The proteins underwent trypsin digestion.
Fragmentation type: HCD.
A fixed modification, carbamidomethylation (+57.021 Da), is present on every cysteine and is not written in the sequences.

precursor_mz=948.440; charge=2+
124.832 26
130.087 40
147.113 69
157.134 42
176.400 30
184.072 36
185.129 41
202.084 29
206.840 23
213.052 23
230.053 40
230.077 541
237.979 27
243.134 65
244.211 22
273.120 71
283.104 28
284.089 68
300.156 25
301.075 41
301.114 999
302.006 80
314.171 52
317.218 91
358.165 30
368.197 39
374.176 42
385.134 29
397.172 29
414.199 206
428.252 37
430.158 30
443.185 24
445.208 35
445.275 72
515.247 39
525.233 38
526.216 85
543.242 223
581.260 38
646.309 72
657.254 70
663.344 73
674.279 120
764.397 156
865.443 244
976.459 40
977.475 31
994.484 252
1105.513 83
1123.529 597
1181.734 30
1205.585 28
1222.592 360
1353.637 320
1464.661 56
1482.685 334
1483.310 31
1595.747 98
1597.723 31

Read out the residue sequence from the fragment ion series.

Given a precursor m/z of 948.440 and a charge of 2+, the neutral mass equals 1894.865 Da.

Series: y; read from: C-terminus; start: water plus a proton (19.018):
y1 147.113: +128.095 = K
y3 317.218: +170.105 = possibly A + V, or G + L/I (order not shown)
y4 445.275: +128.057 = Q
y 663.344: +218.069 = possibly A + M(+15.99), or M + S (order not shown)
y 764.397: +101.053 = T
y 865.443: +101.046 = T
y 994.484: +129.041 = E
y 1123.529: +129.045 = E
y 1222.592: +99.063 = V
y 1353.637: +131.045 = M
y 1482.685: +129.048 = E
The whole peptide (MH+) lies 413.19 above the last y ion, matching an unread stretch

The b ions, taken from the N-terminus, build up from a proton (1.007):
b2 230.077: +229.070 = possibly D + N (order not shown)
b3 301.114: +71.037 = A
b4 414.199: +113.085 = L/I
b5 543.242: +129.043 = E
b6 674.279: +131.037 = M

From these steps alone: (229.070 Da)ALEMVEETT(218.069 Da)Q(170.105 Da)K. L is written for L/I.

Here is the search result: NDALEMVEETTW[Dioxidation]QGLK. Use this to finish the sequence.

229.070 Da is ND, whose residues add up to 229.070.
218.069 Da is W[Dioxidation], whose residues add up to 218.069.
170.105 Da is GL, whose residues add up to 170.106.
Its calculated mass is 1894.862 Da, and the precursor gives 1894.865.

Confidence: highly likely
Annotation: 147.113 -> y1 | 317.218 -> y3 | 445.275 -> y4 | 663.344 -> y5 | 764.397 -> y6 | 865.443 -> y7 | 994.484 -> y8 | 1123.529 -> y9 | 1222.592 -> y10 | 1353.637 -> y11 | 1482.685 -> y12 | 1595.747 -> y13 | 230.077 -> b2 | 301.114 -> b3 | 414.199 -> b4 | 543.242 -> b5 | 674.279 -> b6 | 130.087 -> y1-NH3 | 428.252 -> y4-NH3 | 1105.513 -> y9-H2O | 1464.661 -> y12-H2O | 213.052 -> b2-NH3 | 283.104 -> b3-H2O | 284.089 -> b3-NH3 | 397.172 -> b4-NH3 | 525.233 -> b5-H2O | 526.216 -> b5-NH3 | 657.254 -> b6-NH3 | 202.084 -> a2 | 273.120 -> a3 | 515.247 -> a5 | 157.134 -> AL-CO internal | 185.129 -> AL internal | 243.134 -> LE internal | 300.156 -> DAL internal | 314.171 -> ALE internal | 374.176 -> LEM internal